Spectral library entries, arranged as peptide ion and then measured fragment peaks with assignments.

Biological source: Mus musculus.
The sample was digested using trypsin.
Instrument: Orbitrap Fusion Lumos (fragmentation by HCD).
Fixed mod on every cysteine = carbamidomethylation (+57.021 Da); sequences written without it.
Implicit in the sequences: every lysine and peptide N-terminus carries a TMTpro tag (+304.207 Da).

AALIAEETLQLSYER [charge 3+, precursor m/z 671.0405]
{102.05, 13.6} = imm E
{120.08, 3.7}
{158.96, 7.2}
{175.12, 8.1} = y1
{178.26, 35.9}
{187.14, 4.5}
{195.08, 6.5}
{197.13, 3.1}
{199.11, 4.0}
{201.09, 6.1}
{213.09, 14.9}
{215.14, 3.9}
{227.10, 10.6}
{228.13, 6.3}
{230.17, 14.3}
{259.09, 4.4}
{299.17, 6.1}
{305.21, 9.3} = intact tag
{323.18, 9.3}
{356.15, 8.5}
{373.70, 7.2}
{387.70, 12.0}
{388.29, 6.1}
{401.22, 3.6}
{421.17, 3.6}
{433.27, 6.3}
{439.18, 8.0}
{443.22, 3.2}
{447.29, 10.4} = b2
{451.32, 50.5}
{452.22, 15.6}
{467.23, 4.0} = y3
{484.74, 3.3}
{493.74, 28.4}
{502.75, 13.5}
{536.29, 3.1}
{547.30, 5.1}
{548.30, 100.0}
{550.28, 6.1}
{554.26, 7.2} = y4
{560.37, 27.6} = b3
{598.39, 56.6}
{645.35, 7.0}
{667.34, 5.2} = y5
{669.43, 18.4}
{673.46, 14.9} = b4
{708.37, 7.8}
{744.50, 5.7} = b5
{766.44, 6.8}
{774.40, 42.9} = y13-NH3^2+
{783.47, 25.5}
{794.44, 3.7}
{795.40, 7.1} = y6
{796.40, 7.9}
{874.45, 3.1}
{874.54, 3.1}
{879.53, 7.6}
{896.55, 16.2}
{903.44, 21.5}
{960.46, 3.9}
{986.47, 33.2}
{1004.48, 25.7}
{1117.57, 6.1}
{1139.57, 3.3}
Certainty: high, 99%

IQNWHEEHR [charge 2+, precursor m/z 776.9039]
{104.11, 3.8}
{104.34, 3.2}
{104.69, 3.5}
{110.07, 12.3} = imm H
{115.37, 3.9}
{115.93, 4.0}
{124.19, 3.9}
{124.76, 4.5}
{135.48, 4.7}
{145.41, 4.7}
{155.30, 5.2}
{158.09, 7.6} = y1-NH3
{161.39, 5.0}
{175.12, 41.9} = y1
{178.05, 8.7}
{178.14, 5.9}
{178.25, 22.6}
{178.26, 48.4}
{181.65, 5.3}
{184.07, 29.2}
{210.03, 6.6}
{230.17, 11.1}
{242.00, 5.5}
{267.11, 11.6}
{294.22, 6.4}
{305.21, 19.3} = intact tag
{312.18, 47.3} = y2
{323.23, 6.1}
{344.70, 6.4}
{390.31, 14.3} = a1
{397.06, 5.6}
{418.30, 18.0} = b1
{441.22, 11.5} = y3
{487.29, 17.5}
{489.30, 12.1}
{494.48, 6.8}
{546.36, 16.3} = b2
{601.44, 6.7}
{611.43, 6.6}
{640.97, 6.1}
{660.40, 12.8} = b3
{674.33, 14.9}
{676.35, 7.3}
{708.33, 7.0}
{713.17, 6.6}
{768.89, 14.5}
{846.48, 8.3} = b4
{894.41, 8.2}
{1008.45, 8.0}
{1119.48, 8.2}
{1135.50, 7.5} = y8
{1136.51, 27.5}
{1222.57, 11.3}
{1242.63, 8.4}
{1324.64, 12.5}
{1379.65, 19.5}
{1393.66, 27.2}
{1395.67, 26.8}
{1396.67, 100.0}
{1424.67, 13.3}
Certainty: high, 99%

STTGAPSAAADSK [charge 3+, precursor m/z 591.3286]
{110.07, 3.1}
{115.09, 2.3} = internal-AA-CO
{116.07, 2.0}
{143.08, 4.3} = internal-AA
{157.10, 7.6} = internal-PS-CO
{159.08, 2.1} = internal-TG
{167.08, 24.3} = internal-PS-H2O
{175.12, 2.6}
{178.26, 16.3}
{185.09, 8.6} = internal-PS
{209.14, 5.0}
{210.03, 8.0}
{229.02, 9.9}
{230.11, 2.1} = internal-TGA
{230.17, 7.7}
{237.13, 3.4}
{238.12, 26.8} = internal-APS-H2O
{246.16, 2.2}
{256.13, 12.7} = internal-APS
{258.11, 2.8} = internal-AAD
{279.66, 4.1}
{299.17, 3.6}
{305.22, 6.2} = intact tag
{317.18, 7.4}
{327.17, 7.9} = internal-TGAP
{361.70, 12.3}
{388.29, 3.2}
{392.25, 3.7} = b1
{396.19, 2.0}
{410.23, 9.5}
{439.75, 2.4}
{442.28, 4.1}
{444.74, 10.5}
{451.32, 27.8} = y1
{453.75, 3.7}
{480.26, 8.0}
{489.27, 2.2}
{493.29, 3.1} = b2
{513.23, 3.4} = internal-PSAAAD
{524.79, 1.9}
{538.35, 40.1} = y2
{573.26, 3.0}
{576.33, 2.5} = b3-H2O
{594.34, 6.5} = b3
{633.35, 3.0} = b4-H2O
{635.37, 3.6} = y3-H2O
{644.39, 2.1}
{651.36, 34.9} = b4
{653.38, 40.4} = y3
{694.41, 14.3} = a5
{704.39, 3.5} = b5-H2O
{706.41, 3.3} = y4-H2O
{712.92, 3.1}
{722.40, 100.0} = b5
{747.40, 2.1}
{769.46, 5.9}
{777.45, 3.1} = y5-H2O
{795.46, 12.9} = y5
{866.49, 2.0} = y6
{888.48, 6.1} = b7-H2O
{906.49, 2.9} = b7
{977.52, 4.9} = b8
{1023.54, 2.0}
{1025.53, 2.9}
Certainty: high, 99%

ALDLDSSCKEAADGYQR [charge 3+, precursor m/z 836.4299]
{136.08, 2.4} = imm Y
{158.09, 2.3} = y1-NH3
{175.12, 16.6} = y1
{178.25, 3.2}
{178.26, 7.7}
{230.17, 19.3}
{232.18, 1.9}
{268.14, 2.1}
{269.12, 2.1}
{286.15, 5.9} = y2-NH3
{303.18, 2.5} = y2
{305.21, 9.1} = intact tag
{348.26, 8.0} = a1
{376.25, 21.5} = b1
{388.29, 2.8}
{466.24, 1.9} = y3
{488.22, 2.0}
{489.34, 9.1} = b2
{506.24, 4.1} = y4-NH3
{523.22, 2.3}
{523.26, 100.0} = y4
{604.36, 28.0} = b3
{621.27, 2.2} = y5-NH3
{638.29, 6.2} = y5
{709.33, 6.6} = y6
{717.45, 4.8} = b4
{780.37, 15.0} = y7
{794.89, 4.5} = y11^2+
{804.43, 3.6}
{830.43, 2.6} = precursor-H2O^3+
{832.47, 18.6} = b5
{838.41, 24.2} = y12^2+
{864.46, 9.2} = b10^2+
{899.98, 4.0} = b11^2+
{909.41, 6.8} = y8
{921.50, 2.5}
{935.50, 2.3} = b12^2+
{952.46, 10.3} = y14^2+
{952.98, 2.0}
{992.52, 2.2}
{993.01, 11.9} = b13^2+
{1006.54, 2.4} = b7
{1009.98, 3.9} = y15^2+
{1021.53, 2.5} = b14^2+
{1066.52, 6.6} = y16^2+
{1102.03, 4.9}
{1139.56, 7.8}
{1153.55, 2.9}
{1166.57, 10.2} = b8
{1174.07, 10.1}
{1175.08, 12.6}
{1175.58, 40.7}
{1187.57, 1.9}
{1189.57, 3.4}
{1341.70, 3.3} = y9
{1446.65, 2.3}
{1501.72, 2.2}
{1517.67, 2.9}
{1518.68, 5.2}
{1519.69, 5.9}
{1571.80, 2.2}
{1675.80, 3.4} = y12
{1746.80, 3.5}
{1828.89, 4.6}
Certainty: high, 99%

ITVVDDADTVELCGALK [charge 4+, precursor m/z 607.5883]
{149.13, 6.9}
{149.14, 9.6}
{149.15, 21.0}
{149.16, 14.0}
{149.17, 8.7}
{159.09, 8.9}
{173.13, 6.8} = internal-TV-CO
{178.26, 19.1}
{201.12, 23.1} = internal-TV
{215.10, 7.5} = internal-VD
{217.08, 5.2} = internal-DT
{229.12, 17.5} = internal-VE
{230.17, 6.4}
{251.65, 5.2}
{289.10, 12.3} = internal-CGA
{295.69, 5.1}
{298.14, 6.3}
{300.18, 13.1}
{302.10, 7.8} = internal-DDA
{305.21, 9.8} = intact tag
{309.18, 9.1}
{309.68, 9.5}
{312.16, 50.0}
{330.13, 11.8} = internal-VDD
{358.72, 6.0}
{359.24, 5.1}
{399.19, 5.6}
{407.23, 7.9}
{407.73, 14.8}
{416.73, 6.9}
{417.13, 5.8} = internal-DDAD
{418.30, 23.4} = b1
{427.18, 5.5}
{433.27, 20.9}
{451.32, 100.0} = y1
{500.16, 5.2}
{501.33, 21.6} = b2-H2O
{502.30, 13.7}
{509.79, 4.6}
{519.35, 45.1} = b2
{520.31, 54.4}
{564.40, 49.1} = y2
{590.42, 4.9} = a3
{600.41, 17.1} = b3-H2O
{617.83, 5.0}
{618.42, 93.0} = b3
{635.44, 10.1} = y3
{644.36, 8.2}
{658.36, 5.6}
{688.43, 4.9}
{692.46, 33.2} = y4
{716.43, 17.1}
{717.42, 16.0}
{717.49, 22.5}
{718.49, 6.5}
{831.45, 55.9}
{832.45, 91.4}
{852.49, 21.0} = y5
{947.53, 14.9} = b6
{965.58, 7.0} = y6
{1018.58, 5.2} = b7
{1094.62, 6.3} = y7
{1133.60, 7.1} = b8
{1143.61, 6.7}
Certainty: high, 99%